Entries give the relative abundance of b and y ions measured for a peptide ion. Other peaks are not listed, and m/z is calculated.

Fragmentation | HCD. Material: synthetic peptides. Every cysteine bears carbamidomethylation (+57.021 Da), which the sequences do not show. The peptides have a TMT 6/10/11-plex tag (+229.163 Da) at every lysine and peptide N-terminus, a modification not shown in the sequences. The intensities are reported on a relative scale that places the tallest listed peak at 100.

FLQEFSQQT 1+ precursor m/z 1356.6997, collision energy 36
* 248.1241 = 2 [y2+]
* 377.2386 = 100 [b1+]
* 490.3227 = 73 [b2+]
* 618.3813 = 89 [b3+]
* 747.4238 = 98 [b4+]
* 894.4922 = 33 [b5+]
* 981.5243 = 20 [b6+]
* 1109.5829 = 9 [b7+]
* 1237.6415 = 3 [b8+]

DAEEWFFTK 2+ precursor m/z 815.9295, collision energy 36
* 345.1971 = 58 [b1+]
* 376.2757 = 55 [y1+]
* 416.2343 = 27 [b2+]
* 477.3234 = 47 [y2+]
* 545.2769 = 59 [b3+]
* 624.3918 = 60 [y3+]
* 674.3195 = 100 [b4+]
* 771.4603 = 52 [y4+]
* 860.3987 = 65 [b5+]
* 957.5396 = 44 [y5+]
* 1007.4672 = 59 [b6+]
* 1086.5822 = 25 [y6+]
* 1154.5356 = 24 [b7+]
* 1215.6248 = 15 [y7+]
* 1255.5833 = 13 [b8+]
* 1286.6619 = 18 [y8+]

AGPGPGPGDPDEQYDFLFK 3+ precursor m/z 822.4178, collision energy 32
* 120.0811 = 7 [F immonium]
* 301.2073 = 9 [b1+]
* 358.2288 = 11 [b2+]
* 376.2757 = 53 [y1+]
* 512.3030 = 37 [b4+]
* 523.3442 = 84 [y2+]
* 609.3558 = 2 [b5+]
* 636.4282 = 36 [y3+]
* 666.3773 = 39 [b6+]
* 765.8875 = 2 [y10++]
* 783.4966 = 25 [y4+]
* 820.4515 = 9 [b8+]
* 898.5236 = 29 [y5+]
* 935.4784 = 100 [b9+]
* 1061.5869 = 19 [y6+]
* 1147.5581 = 9 [b11+]
* 1189.6455 = 4 [y7+]
* 1276.6007 = 12 [b12+]
* 1404.6593 = 6 [b13+]
* 1530.7678 = 4 [y10+]

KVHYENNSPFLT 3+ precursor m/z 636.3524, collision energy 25
* 120.0655 = 4 [y1+]
* 233.1496 = 12 [y2+]
* 412.2813 = 1 [b3++]
* 477.2708 = 12 [y4+]
* 493.8130 = 1 [b4++]
* 558.3343 = 7 [b5++]
* 564.3028 = 1 [y5+]
* 615.3558 = 3 [b6++]
* 672.3773 = 11 [b7++]
* 715.8932 = 70 [b8++]
* 764.4196 = 3 [b9++]
* 837.9539 = 100 [b10++]
* 894.4958 = 6 [b11++]

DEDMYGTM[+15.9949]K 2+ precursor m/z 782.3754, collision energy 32
* 345.1971 = 26 [b1+]
* 376.2757 = 25 [y1+]
* 474.2397 = 20 [b2+]
* 523.3112 = 4 [y2+]
* 589.2667 = 100 [b3+]
* 624.3588 = 3 [y3+]
* 681.3802 = 11 [y4+]
* 720.3072 = 27 [b4+]
* 844.4436 = 8 [y5+]
* 883.3705 = 22 [b5+]
* 940.3920 = 11 [b6+]
* 975.4841 = 17 [y6+]
* 1041.4397 = 12 [b7+]
* 1090.5110 = 4 [y7+]
* 1188.4751 = 3 [b8+]
* 1219.5536 = 4 [y8+]

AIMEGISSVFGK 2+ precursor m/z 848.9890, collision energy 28
* 301.2073 = 81 [b1+]
* 376.2757 = 27 [y1+]
* 414.2914 = 100 [b2+]
* 433.2972 = 63 [y2+]
* 545.3318 = 57 [b3+]
* 580.3656 = 80 [y3+]
* 674.3745 = 78 [b4+]
* 679.4340 = 20 [y4+]
* 698.8890 = 3 [y11++]
* 731.3959 = 37 [b5+]
* 766.4661 = 31 [y5+]
* 844.4800 = 58 [b6+]
* 853.4981 = 83 [y6+]
* 931.5120 = 20 [b7+]
* 966.5822 = 11 [y7+]
* 1018.5441 = 13 [b8+]
* 1023.6036 = 58 [y8+]
* 1117.6124 = 19 [b9+]
* 1152.6462 = 27 [y9+]
* 1264.6809 = 14 [b10+]
* 1283.6866 = 36 [y10+]
* 1321.7024 = 4 [b11+]
* 1396.7708 = 17 [y11+]

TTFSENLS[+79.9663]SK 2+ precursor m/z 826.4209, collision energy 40
* 331.2179 = 10 [b1+]
* 376.2757 = 100 [y1+]
* 432.2656 = 10 [b2+]
* 463.3078 = 8 [y2+]
* 579.3340 = 5 [b3+]
* 666.3660 = 6 [b4+]
* 795.4086 = 6 [b5+]
* 909.4515 = 7 [b6+]
* 1022.5356 = 2 [b7+]

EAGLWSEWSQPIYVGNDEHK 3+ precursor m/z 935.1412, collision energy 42
* 257.1710 = 9 [y2++]
* 321.6923 = 2 [y3++]
* 359.2128 = 33 [b1+]
* 376.2757 = 77 [y1+]
* 379.2057 = 3 [y4++]
* 430.2499 = 18 [b2+]
* 436.2272 = 4 [y5++]
* 464.7379 = 9 [y6++]
* 487.2714 = 63 [b3+]
* 513.3347 = 53 [y2+]
* 514.2722 = 3 [y7++]
* 595.8038 = 4 [y8++]
* 600.3555 = 100 [b4+]
* 642.3773 = 26 [y3+]
* 757.4042 = 8 [y4+]
* 786.4348 = 40 [b5+]
* 871.4471 = 6 [y5+]
* 873.4668 = 28 [b6+]
* 928.4686 = 26 [y6+]
* 1002.5094 = 55 [b7+]
* 1027.5370 = 13 [y7+]
* 1188.5887 = 5 [b8+]
* 1190.6003 = 9 [y8+]
* 1275.6207 = 3 [b9+]
* 1400.7372 = 5 [y10+]

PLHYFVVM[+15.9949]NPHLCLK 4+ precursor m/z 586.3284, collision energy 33
* 289.1866 = 100 [b3++]
* 325.1989 = 1 [y3++]
* 370.7183 = 77 [b4++]
* 376.2757 = 16 [y1+]
* 381.7409 = 2 [y4++]
* 440.3070 = 55 [b2+]
* 444.2525 = 43 [b5++]
* 450.2704 = 10 [y5++]
* 452.9158 = 1 [y9+++]
* 489.3598 = 11 [y2+]
* 493.7867 = 22 [b6++]
* 498.7967 = 29 [y6++]
* 527.6130 = 4 [b11+++]
* 543.3209 = 7 [b7++]
* 555.8182 = 7 [y7++]
* 565.3077 = 2 [b12+++]
* 577.3660 = 67 [b3+]
* 589.3159 = 2 [y12+++]
* 616.8386 = 4 [b8++]
* 629.3359 = 18 [y8++]
* 649.3904 = 27 [y3+]
* 673.8600 = 5 [b9++]
* 678.8701 = 25 [y9++]
* 728.4043 = 23 [y10++]
* 740.4293 = 6 [b4+]
* 762.4745 = 16 [y4+]
* 801.9385 = 17 [y11++]
* 883.4702 = 4 [y12++]
* 887.4977 = 2 [b5+]
* 899.5334 = 3 [y5+]
* 996.5862 = 8 [y6+]
* 1110.6292 = 2 [y7+]

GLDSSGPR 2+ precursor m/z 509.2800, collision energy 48
* 175.1190 = 88 [y1+]
* 272.1717 = 21 [y2+]
* 287.1917 = 28 [b1+]
* 329.1932 = 12 [y3+]
* 400.2757 = 31 [b2+]
* 416.2252 = 12 [y4+]
* 503.2572 = 92 [y5+]
* 515.3027 = 100 [b3+]
* 602.3347 = 32 [b4+]
* 689.3668 = 30 [b5+]
* 746.3882 = 25 [b6+]

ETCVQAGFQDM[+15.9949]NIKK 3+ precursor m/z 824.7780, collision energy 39
* 359.2128 = 55 [b1+]
* 367.2704 = 3 [y2++]
* 376.2757 = 50 [y1+]
* 423.8125 = 6 [y3++]
* 460.2605 = 35 [b2+]
* 480.8340 = 7 [y4++]
* 620.2911 = 100 [b3+]
* 719.3596 = 52 [b4+]
* 733.5336 = 19 [y2+]
* 846.6177 = 7 [y3+]
* 847.4181 = 56 [b5+]
* 918.4553 = 25 [b6+]
* 960.6606 = 6 [y4+]
* 975.4767 = 31 [b7+]
* 1122.5452 = 9 [b8+]
* 1250.6036 = 3 [b9+]
* 1365.6306 = 9 [b10+]

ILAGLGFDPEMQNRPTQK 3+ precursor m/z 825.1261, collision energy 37
* 343.2543 = 25 [b1+]
* 376.2757 = 6 [y1+]
* 429.7716 = 1 [y5++]
* 456.3383 = 18 [b2+]
* 504.3343 = 2 [y2+]
* 527.3754 = 12 [b3+]
* 584.3969 = 11 [b4+]
* 605.3820 = 1 [y3+]
* 616.3426 = 11 [y8++]
* 697.4810 = 8 [b5+]
* 702.4348 = 15 [y4+]
* 729.3903 = 100 [y10++]
* 754.5024 = 6 [b6+]
* 786.9037 = 2 [y11++]
* 860.4379 = 2 [y12++]
* 886.4717 = 1 [b14++]
* 888.9487 = 5 [y13++]
* 901.5709 = 3 [b7+]
* 945.4907 = 1 [y14++]
* 974.0014 = 6 [y15++]
* 1009.5200 = 6 [y16++]
* 1016.5978 = 27 [b8+]
* 1066.0620 = 6 [y17++]
* 1242.6931 = 2 [b10+]
* 1457.7732 = 5 [y10+]

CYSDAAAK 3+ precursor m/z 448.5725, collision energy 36
* 376.2757 = 69 [y1+]
* 447.3128 = 100 [y2+]
* 518.3500 = 68 [y3+]
* 553.2642 = 37 [b2+]
* 589.3871 = 35 [y4+]
* 704.4140 = 6 [y5+]
* 755.3232 = 17 [b4+]
* 791.4460 = 5 [y6+]

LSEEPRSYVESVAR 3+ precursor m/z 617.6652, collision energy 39
* 175.1190 = 27 [y1+]
* 246.1561 = 2 [y2+]
* 343.2543 = 8 [b1+]
* 345.2245 = 2 [y3+]
* 430.2863 = 7 [b2+]
* 432.2565 = 12 [y4+]
* 471.2663 = 4 [b6++]
* 514.7823 = 2 [b7++]
* 533.7856 = 2 [y9++]
* 559.3289 = 22 [b3+]
* 561.2991 = 11 [y5+]
* 582.3120 = 100 [y10++]
* 645.8482 = 5 [b9++]
* 646.8333 = 5 [y11++]
* 660.3675 = 27 [y6+]
* 688.3715 = 39 [b4+]
* 710.3695 = 11 [b10++]
* 753.8855 = 16 [b11++]
* 754.8706 = 7 [y13++]
* 803.4197 = 6 [b12++]
* 823.4308 = 6 [y7+]
* 838.9383 = 7 [b13++]
* 910.4629 = 14 [y8+]